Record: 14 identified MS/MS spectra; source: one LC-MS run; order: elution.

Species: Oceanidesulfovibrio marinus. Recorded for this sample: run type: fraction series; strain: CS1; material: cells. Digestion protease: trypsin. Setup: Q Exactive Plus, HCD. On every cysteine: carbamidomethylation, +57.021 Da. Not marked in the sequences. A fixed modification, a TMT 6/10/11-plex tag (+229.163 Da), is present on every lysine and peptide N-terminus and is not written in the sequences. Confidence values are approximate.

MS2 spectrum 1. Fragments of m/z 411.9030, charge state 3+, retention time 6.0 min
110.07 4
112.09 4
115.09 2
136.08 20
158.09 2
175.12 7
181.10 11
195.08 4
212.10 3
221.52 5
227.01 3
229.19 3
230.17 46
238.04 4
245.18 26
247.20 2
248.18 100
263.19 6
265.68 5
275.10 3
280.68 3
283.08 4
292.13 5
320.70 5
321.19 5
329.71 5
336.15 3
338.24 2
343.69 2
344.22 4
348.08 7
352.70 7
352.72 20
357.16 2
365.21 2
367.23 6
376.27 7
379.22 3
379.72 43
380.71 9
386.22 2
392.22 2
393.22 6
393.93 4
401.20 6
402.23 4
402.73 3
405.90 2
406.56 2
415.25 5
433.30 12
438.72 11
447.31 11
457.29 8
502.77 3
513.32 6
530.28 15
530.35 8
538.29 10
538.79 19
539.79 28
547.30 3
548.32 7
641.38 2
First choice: NADRDGK
Assignment confidence: fairly high, 90%
Modifications: only the fixed ones
Chemical formula: C45[13C]8H90N14[15N]2O17
Explained intensity: 22%
Measured neutral mass: 1232.687 Da
Order not shown by the fragments: none
Peak assignments:
376.27 → y1
433.30 → y2
548.32 → y3
352.72 → y4++
344.22 → b1
415.25 → b2
530.28 → b3
343.69 → b4++
401.20 → b5++
405.90 → precursor-H2O+++
112.09 → immonium R-NH3
230.17 → tag ion

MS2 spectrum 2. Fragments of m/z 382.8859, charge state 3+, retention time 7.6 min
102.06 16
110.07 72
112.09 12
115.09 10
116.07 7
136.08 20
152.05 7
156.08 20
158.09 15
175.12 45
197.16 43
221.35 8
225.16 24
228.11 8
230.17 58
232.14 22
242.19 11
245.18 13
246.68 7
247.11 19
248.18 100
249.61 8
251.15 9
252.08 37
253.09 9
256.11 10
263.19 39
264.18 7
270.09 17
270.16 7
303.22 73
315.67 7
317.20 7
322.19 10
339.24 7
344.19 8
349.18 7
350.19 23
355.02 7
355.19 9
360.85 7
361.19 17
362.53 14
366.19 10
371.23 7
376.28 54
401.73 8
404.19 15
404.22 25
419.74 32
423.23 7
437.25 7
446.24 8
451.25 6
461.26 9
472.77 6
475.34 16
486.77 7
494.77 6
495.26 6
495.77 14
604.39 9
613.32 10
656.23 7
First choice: DREISAAR
Assignment confidence: fairly high, 90%
Modifications: only the fixed ones
Chemical formula: C44[13C]4H84N15[15N]O16
Explained intensity: 20%
Measured neutral mass: 1145.636 Da
Order not shown by the fragments: none
Peak assignments:
175.12 → y1
317.20 → y3
404.22 → y4
401.73 → y7++
251.15 → b2++
315.67 → b3++
451.25 → b6++
486.77 → b7++
158.09 → y1-NH3
613.32 → b3-NH3
102.06 → immonium E
112.09 → immonium R-NH3
230.17 → tag ion

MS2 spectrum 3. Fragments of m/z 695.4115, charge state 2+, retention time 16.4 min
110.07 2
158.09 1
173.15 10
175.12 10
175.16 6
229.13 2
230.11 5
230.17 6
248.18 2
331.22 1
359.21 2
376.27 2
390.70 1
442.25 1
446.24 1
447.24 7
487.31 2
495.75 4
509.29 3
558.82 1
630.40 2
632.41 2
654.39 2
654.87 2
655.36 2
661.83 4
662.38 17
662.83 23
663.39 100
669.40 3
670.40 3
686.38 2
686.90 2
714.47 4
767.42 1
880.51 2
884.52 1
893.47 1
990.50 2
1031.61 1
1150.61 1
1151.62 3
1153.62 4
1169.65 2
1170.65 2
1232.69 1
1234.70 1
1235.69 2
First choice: ESHAILHVVR
Assignment confidence: fairly high, 90%
Modifications: only the fixed ones
Chemical formula: C59[13C]4H105N18[15N]O16
Explained intensity: 13%
From protein: Ribosome-binding ATPase YchF (ychF, A0A6P1ZN81)
Measured neutral mass: 1388.808 Da
Order not shown by the fragments: H3-I5
Peak assignments:
175.12 → y1
1031.61 → y9
359.21 → b1
446.24 → b2
767.42 → b5
880.51 → b6
509.29 → b7++
558.82 → b8++
158.09 → y1-NH3
331.22 → a1
686.90 → precursor-NH3++
110.07 → immonium H
230.17 → tag ion

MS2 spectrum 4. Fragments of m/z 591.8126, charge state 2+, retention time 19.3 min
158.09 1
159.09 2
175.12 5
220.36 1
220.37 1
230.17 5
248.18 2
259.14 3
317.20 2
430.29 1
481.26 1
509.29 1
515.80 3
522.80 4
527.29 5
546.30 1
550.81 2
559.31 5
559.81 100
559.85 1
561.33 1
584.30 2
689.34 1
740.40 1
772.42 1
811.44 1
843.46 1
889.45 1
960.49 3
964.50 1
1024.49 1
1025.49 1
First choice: SLMM(ox)AGATR
Assignment confidence: fairly high, 85%
Modifications: oxidation on M4
Chemical formula: C45[13C]4H88N13[15N]O15S2
Explained intensity: 75%
Measured neutral mass: 1181.611 Da
Order not shown by the fragments: M4-T8
Peak assignments:
175.12 → y1
317.20 → b1
430.29 → b2
561.33 → b3
158.09 → y1-NH3
259.14 → y2-NH3
689.34 → y7-CH4SO
772.42 → b6-CH4SO
843.46 → b7-CH4SO
889.45 → b7-H2O
559.81 → precursor-CH4SO++
230.17 → tag ion

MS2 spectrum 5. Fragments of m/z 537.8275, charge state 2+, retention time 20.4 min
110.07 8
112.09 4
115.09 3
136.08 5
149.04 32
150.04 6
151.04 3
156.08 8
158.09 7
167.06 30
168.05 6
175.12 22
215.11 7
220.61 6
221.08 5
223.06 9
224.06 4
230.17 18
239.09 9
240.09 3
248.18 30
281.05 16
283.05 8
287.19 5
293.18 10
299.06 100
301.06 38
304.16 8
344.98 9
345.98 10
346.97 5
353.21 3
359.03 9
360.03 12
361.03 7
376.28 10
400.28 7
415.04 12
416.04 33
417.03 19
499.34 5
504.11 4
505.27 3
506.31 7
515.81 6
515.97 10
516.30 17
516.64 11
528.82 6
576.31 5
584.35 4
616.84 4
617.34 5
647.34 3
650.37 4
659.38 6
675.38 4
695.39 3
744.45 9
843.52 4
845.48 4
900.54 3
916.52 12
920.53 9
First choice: GLVSGTVGR
Assignment confidence: fairly high, 90%
Modifications: only the fixed ones
Chemical formula: C43[13C]4H84N13[15N]O14
Explained intensity: 15%
From protein: PLP-dependent aminotransferase family protein (DQK91_17425, A0A6P1ZC54)
Measured neutral mass: 1073.640 Da
Order not shown by the fragments: S4-T6
Peak assignments:
175.12 → y1
576.31 → y6
675.38 → y7
287.19 → b1
400.28 → b2
499.34 → b3
744.45 → b6
843.52 → b7
900.54 → b8
158.09 → y1-NH3
215.11 → y2-NH3
528.82 → precursor-H2O++
112.09 → immonium R-NH3
230.17 → tag ion

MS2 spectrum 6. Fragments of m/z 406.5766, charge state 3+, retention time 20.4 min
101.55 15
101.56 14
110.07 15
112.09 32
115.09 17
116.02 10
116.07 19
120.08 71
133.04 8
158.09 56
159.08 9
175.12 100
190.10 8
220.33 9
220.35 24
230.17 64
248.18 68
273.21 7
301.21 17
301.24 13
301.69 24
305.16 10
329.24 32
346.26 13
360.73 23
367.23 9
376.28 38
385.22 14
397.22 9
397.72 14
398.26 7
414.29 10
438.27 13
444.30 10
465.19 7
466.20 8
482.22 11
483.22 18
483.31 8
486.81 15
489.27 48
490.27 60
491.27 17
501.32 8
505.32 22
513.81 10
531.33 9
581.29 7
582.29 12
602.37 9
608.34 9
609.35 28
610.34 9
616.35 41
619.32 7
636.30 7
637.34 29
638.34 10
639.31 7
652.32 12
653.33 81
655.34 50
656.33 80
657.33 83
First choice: ALSDPEK
Assignment confidence: fairly high, 90%
Modifications: only the fixed ones
Chemical formula: C48[13C]8H94N10[15N]2O17
Explained intensity: 16%
From protein: Acetate kinase (ackA, A0A6P1ZHA9)
Measured neutral mass: 1216.708 Da
Order not shown by the fragments: none
Peak assignments:
376.28 → y1
505.32 → y2
602.37 → y3
301.69 → y3++
301.21 → b1
414.29 → b2
501.32 → b3
616.35 → b4
483.31 → b3-H2O
273.21 → a1
230.17 → tag ion

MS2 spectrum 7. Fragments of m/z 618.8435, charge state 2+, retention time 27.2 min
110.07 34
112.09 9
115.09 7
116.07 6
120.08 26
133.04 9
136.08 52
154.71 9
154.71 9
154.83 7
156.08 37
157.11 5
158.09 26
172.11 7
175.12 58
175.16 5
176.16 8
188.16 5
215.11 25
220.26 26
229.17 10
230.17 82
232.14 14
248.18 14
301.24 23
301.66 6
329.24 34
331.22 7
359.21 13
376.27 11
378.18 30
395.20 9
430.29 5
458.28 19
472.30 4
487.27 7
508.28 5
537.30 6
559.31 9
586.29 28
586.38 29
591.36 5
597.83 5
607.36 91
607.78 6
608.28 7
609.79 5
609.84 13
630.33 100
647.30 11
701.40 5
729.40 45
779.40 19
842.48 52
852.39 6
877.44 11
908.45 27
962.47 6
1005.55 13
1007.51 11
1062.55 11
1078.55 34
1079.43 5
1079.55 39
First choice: VEGDVLYGR
Assignment confidence: high, 99%
Modifications: only the fixed ones
Chemical formula: C52[13C]4H90N13[15N]O17
Explained intensity: 60%
Measured neutral mass: 1235.672 Da
Order not shown by the fragments: G3-D4
Peak assignments:
175.12 → y1
232.14 → y2
395.20 → y3
508.28 → y4
607.36 → y5
779.40 → y7
908.45 → y8
329.24 → b1
458.28 → b2
630.33 → b4
729.40 → b5
842.48 → b6
1005.55 → b7
157.11 → y1-H2O
158.09 → y1-NH3
215.11 → y2-NH3
378.18 → y3-NH3
301.24 → a1
430.29 → a2
701.40 → a5
609.84 → precursor-H2O++
112.09 → immonium R-NH3
136.08 → immonium Y
230.17 → tag ion

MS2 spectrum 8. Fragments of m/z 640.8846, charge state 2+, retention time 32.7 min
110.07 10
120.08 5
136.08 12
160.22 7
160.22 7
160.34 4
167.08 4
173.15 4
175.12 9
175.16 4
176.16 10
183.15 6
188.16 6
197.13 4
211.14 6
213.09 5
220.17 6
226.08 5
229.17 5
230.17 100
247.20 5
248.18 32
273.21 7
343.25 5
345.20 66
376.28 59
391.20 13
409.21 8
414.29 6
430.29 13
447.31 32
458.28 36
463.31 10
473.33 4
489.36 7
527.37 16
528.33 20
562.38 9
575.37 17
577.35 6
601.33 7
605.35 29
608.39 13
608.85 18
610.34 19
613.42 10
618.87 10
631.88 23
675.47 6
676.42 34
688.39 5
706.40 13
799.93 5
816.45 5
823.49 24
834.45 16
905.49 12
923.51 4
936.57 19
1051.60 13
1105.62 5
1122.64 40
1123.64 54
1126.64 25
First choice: DLFTQAK
Assignment confidence: high, 99%
Modifications: only the fixed ones
Chemical formula: C53[13C]8H99N11[15N]2O16
Explained intensity: 52%
From protein: ATP-dependent zinc metalloprotease FtsH (ftsH, A0A6P1ZDY7)
Measured neutral mass: 1279.755 Da
Order not shown by the fragments: none
Peak assignments:
376.28 → y1
447.31 → y2
575.37 → y3
676.42 → y4
823.49 → y5
936.57 → y6
345.20 → b1
458.28 → b2
605.35 → b3
706.40 → b4
834.45 → b5
905.49 → b6
688.39 → b4-H2O
816.45 → b5-H2O
430.29 → a2
577.35 → a3
631.88 → precursor-H2O++
120.08 → immonium F
230.17 → tag ion

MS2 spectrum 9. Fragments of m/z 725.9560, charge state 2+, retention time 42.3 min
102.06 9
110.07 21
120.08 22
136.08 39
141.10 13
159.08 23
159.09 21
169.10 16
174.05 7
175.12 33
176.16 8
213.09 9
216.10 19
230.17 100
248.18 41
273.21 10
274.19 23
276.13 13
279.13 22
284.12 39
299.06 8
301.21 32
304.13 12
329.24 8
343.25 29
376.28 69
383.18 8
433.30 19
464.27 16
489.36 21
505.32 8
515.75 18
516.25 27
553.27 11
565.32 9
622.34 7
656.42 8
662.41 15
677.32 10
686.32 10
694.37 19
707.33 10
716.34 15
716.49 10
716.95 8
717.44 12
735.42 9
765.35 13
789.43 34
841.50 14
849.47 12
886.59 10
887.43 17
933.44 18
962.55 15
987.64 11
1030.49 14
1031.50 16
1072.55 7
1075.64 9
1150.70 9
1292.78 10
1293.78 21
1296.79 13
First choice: AYTGLNIIK
Assignment confidence: high, 99%
Modifications: only the fixed ones
Chemical formula: C62[13C]8H117N13[15N]2O17
Explained intensity: 35%
From protein: Uncharacterized protein (DQK91_06345, A0A6P1ZM60)
Measured neutral mass: 1449.897 Da
Order not shown by the fragments: none
Peak assignments:
376.28 → y1
489.36 → y2
716.49 → y4
886.59 → y6
987.64 → y7
1150.70 → y8
301.21 → b1
464.27 → b2
565.32 → b3
622.34 → b4
735.42 → b5
849.47 → b6
962.55 → b7
1075.64 → b8
273.21 → a1
716.95 → precursor-H2O++
717.44 → precursor-NH3++
136.08 → immonium Y
230.17 → tag ion

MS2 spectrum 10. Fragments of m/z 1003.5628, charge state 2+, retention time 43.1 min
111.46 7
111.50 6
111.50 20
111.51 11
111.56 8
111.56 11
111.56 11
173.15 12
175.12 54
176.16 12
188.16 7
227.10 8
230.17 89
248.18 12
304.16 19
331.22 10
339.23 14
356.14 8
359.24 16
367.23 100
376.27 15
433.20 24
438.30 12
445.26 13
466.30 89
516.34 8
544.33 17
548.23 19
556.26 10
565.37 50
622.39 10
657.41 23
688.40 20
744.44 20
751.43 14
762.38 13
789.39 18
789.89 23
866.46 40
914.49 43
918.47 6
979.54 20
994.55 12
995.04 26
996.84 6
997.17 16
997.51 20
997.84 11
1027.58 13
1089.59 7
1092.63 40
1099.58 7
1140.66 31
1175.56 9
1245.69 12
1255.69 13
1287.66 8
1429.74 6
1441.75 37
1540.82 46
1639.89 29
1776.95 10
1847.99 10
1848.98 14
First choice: HVVGEDIIPESLEIAR
Assignment confidence: high, 99%
Modifications: only the fixed ones
Chemical formula: C86[13C]4H149N22[15N]O28
Explained intensity: 63%
Measured neutral mass: 2005.111 Da
Order not shown by the fragments: P9-E10, S11-E13, I14-A15
Peak assignments:
175.12 → y1
359.24 → y3
688.40 → y6
914.49 → y8
1027.58 → y9
1140.66 → y10
1255.69 → y11
1441.75 → y13
1540.82 → y14
1639.89 → y15
367.23 → b1
466.30 → b2
565.37 → b3
622.39 → b4
751.43 → b5
866.46 → b6
979.54 → b7
1092.63 → b8
339.23 → a1
438.30 → a2
994.55 → precursor-H2O++
995.04 → precursor-NH3++
227.10 → internal PE
556.26 → internal PESLE
230.17 → tag ion

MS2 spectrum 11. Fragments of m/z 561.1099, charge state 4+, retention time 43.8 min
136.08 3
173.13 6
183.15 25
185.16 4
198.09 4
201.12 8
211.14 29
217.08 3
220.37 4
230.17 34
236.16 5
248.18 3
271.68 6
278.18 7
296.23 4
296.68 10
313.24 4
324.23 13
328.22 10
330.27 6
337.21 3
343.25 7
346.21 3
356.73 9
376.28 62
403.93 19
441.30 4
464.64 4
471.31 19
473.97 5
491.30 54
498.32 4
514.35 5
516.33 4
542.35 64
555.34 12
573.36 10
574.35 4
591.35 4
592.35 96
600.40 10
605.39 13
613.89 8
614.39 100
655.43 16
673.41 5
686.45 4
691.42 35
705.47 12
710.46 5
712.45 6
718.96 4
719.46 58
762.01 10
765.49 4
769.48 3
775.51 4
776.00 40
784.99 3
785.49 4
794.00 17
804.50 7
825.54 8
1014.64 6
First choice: IQALGGTKPLIVTDK
Assignment confidence: high, 99%
Modifications: only the fixed ones
Chemical formula: C94[13C]12H184N21[15N]3O27
Explained intensity: 83%
From protein: Iron-containing alcohol dehydrogenase (DQK91_21595, A0A6P1Z9T4)
Measured neutral mass: 2240.410 Da
Order not shown by the fragments: P9-L10
Peak assignments:
376.28 → y1
491.30 → y2
592.35 → y3
296.68 → y3++
691.42 → y4
346.21 → y4++
804.50 → y5
1014.64 → y7
686.45 → y8++
765.49 → y10++
794.00 → y11++
343.25 → b1
471.31 → b2
542.35 → b3
655.43 → b4
712.45 → b5
769.48 → b6
614.39 → b8++
719.46 → b10++
776.00 → b11++
825.54 → b12++
673.41 → y4-H2O
337.21 → y4-H2O++
784.99 → y11-H2O++
605.39 → b8-H2O++
710.46 → b10-H2O++
514.35 → a3
173.13 → internal VT-CO
183.15 → internal PL-CO
201.12 → internal VT
211.14 → internal PL
217.08 → internal TD
324.23 → internal PLI
498.32 → internal GTK-H2O
516.33 → internal GTK
573.36 → internal GGTK
230.17 → tag ion
785.49 → y11-H2O++ isotope

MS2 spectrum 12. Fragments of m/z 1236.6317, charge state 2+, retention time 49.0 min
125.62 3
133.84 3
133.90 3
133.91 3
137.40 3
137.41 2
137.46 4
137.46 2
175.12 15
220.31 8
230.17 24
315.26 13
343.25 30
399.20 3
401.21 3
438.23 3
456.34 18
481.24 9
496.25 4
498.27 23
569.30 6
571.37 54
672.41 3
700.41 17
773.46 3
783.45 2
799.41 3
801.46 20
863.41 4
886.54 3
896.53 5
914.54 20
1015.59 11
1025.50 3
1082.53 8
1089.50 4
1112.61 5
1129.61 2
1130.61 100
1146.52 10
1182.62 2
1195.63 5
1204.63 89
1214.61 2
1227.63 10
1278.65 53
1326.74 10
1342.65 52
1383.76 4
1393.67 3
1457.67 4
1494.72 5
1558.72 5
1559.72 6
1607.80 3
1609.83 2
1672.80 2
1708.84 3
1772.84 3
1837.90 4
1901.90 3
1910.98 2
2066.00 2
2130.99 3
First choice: ILDETITDPVGPEFM(ox)APPER
Assignment confidence: high, 99%
Modifications: oxidation on M15
Chemical formula: C107[13C]4H175N24[15N]O36S
Explained intensity: 91%
From protein: Aldo/keto reductase (DQK91_07495, A0A6P1ZMS0)
Measured neutral mass: 2471.249 Da
Order not shown by the fragments: P9-V10, P12-E13, F14-M15, P18-E19
Peak assignments:
175.12 → y1
401.21 → y3
498.27 → y4
569.30 → y5
863.41 → y7
1089.50 → y9
1146.52 → y10
1342.65 → y12
1457.67 → y13
1558.72 → y14
1772.84 → y16
1901.90 → y17
343.25 → b1
456.34 → b2
571.37 → b3
700.41 → b4
801.46 → b5
914.54 → b6
1015.59 → b7
1130.61 → b8
1326.74 → b10
1383.76 → b11
481.24 → y4-NH3
799.41 → y7-CH4SO
1025.50 → y9-CH4SO
1082.53 → y10-CH4SO
1278.65 → y12-CH4SO
1393.67 → y13-CH4SO
1494.72 → y14-CH4SO
1607.80 → y15-CH4SO
1708.84 → y16-CH4SO
1837.90 → y17-CH4SO
2066.00 → y19-CH4SO
783.45 → b5-H2O
896.53 → b6-H2O
1112.61 → b8-H2O
315.26 → a1
672.41 → a4
773.46 → a5
886.54 → a6
1204.63 → precursor-CH4SO++
1227.63 → precursor-H2O++
230.17 → tag ion
1559.72 → y14 isotope

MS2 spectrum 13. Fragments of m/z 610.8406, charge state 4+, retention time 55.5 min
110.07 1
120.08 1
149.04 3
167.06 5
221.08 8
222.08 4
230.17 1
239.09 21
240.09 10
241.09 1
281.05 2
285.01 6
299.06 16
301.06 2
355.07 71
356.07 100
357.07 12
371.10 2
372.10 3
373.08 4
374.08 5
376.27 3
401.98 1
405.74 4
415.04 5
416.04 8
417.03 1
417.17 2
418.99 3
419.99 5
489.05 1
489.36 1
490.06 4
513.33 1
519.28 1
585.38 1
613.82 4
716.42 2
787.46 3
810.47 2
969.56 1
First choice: IELMALSLNPGFDPEAHK
Assignment confidence: fairly high, 90%
Modifications: only the fixed ones
Chemical formula: C105[13C]8H180N24[15N]2O31S
Explained intensity: 7%
Measured neutral mass: 2439.333 Da
Order not shown by the fragments: I1-L3, L6-N9, P10-D13, P14-A16
Peak assignments:
376.27 → y1
513.33 → y2
810.47 → y5
405.74 → y5++
613.82 → y9++
585.38 → b3
716.42 → b4
787.46 → b5
969.56 → b7-H2O
110.07 → immonium H
120.08 → immonium F
230.17 → tag ion

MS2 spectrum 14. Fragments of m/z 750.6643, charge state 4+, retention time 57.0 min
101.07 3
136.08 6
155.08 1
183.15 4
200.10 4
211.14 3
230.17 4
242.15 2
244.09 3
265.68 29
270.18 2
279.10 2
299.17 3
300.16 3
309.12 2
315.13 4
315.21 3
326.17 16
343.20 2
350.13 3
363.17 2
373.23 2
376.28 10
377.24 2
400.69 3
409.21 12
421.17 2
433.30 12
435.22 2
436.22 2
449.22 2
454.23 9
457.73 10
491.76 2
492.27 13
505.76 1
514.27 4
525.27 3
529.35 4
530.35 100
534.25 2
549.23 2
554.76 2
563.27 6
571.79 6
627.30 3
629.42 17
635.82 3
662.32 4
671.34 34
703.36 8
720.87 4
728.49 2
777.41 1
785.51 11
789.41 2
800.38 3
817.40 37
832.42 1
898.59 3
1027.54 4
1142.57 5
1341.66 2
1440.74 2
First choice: FDPNNPLDQAVLADYAQLGVVPGK
Assignment confidence: high, 99%
Modifications: only the fixed ones
Chemical formula: C131[13C]8H217N31[15N]2O40
Explained intensity: 75%
Measured neutral mass: 2998.628 Da
Order not shown by the fragments: P3-N4, P6-L7, Q9-A10, L12-Q17
Peak assignments:
376.28 → y1
433.30 → y2
530.35 → y3
265.68 → y3++
629.42 → y4
315.21 → y4++
728.49 → y5
785.51 → y6
898.59 → y7
377.24 → b1
492.27 → b2
703.36 → b4
817.40 → b5
1027.54 → b7
1142.57 → b8
1341.66 → b10
1440.74 → b11
800.38 → b5-NH3
789.41 → a5
155.08 → internal PG
183.15 → internal PL-CO
200.10 → internal QA
211.14 → internal PL
242.15 → internal QL
244.09 → internal DQ
270.18 → internal LGV
279.10 → internal DY
299.17 → internal QAV
300.16 → internal LAD
315.13 → internal DQA
326.17 → internal PLD
350.13 → internal ADY
363.17 → internal YAQ
421.17 → internal ADYA
454.23 → internal PLDQ
525.27 → internal PLDQA
101.07 → immonium Q
136.08 → immonium Y
230.17 → tag ion